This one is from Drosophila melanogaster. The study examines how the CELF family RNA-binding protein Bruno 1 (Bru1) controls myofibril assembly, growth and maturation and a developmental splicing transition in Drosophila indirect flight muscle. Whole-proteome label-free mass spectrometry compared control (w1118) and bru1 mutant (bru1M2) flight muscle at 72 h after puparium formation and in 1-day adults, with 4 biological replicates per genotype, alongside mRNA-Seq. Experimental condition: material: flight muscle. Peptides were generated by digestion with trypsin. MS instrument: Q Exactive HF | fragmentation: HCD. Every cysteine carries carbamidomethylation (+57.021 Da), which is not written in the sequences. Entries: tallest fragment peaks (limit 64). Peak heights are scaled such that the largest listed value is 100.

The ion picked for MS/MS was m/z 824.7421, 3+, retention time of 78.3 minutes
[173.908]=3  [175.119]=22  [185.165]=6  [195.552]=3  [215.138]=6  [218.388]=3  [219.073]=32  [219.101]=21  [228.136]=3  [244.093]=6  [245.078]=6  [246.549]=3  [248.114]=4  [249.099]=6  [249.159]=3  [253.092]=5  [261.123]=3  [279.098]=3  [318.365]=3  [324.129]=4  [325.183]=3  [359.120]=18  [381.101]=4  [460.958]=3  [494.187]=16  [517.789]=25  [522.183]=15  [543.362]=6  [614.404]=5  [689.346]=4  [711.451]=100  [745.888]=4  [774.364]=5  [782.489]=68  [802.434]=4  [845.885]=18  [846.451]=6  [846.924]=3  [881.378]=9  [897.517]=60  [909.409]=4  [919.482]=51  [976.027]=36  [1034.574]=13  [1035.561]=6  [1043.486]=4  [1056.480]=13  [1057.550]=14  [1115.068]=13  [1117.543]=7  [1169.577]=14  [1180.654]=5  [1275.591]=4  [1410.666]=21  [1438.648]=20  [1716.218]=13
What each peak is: no assignments
Top candidate: unknown
Neutral mass: 2471.204 Da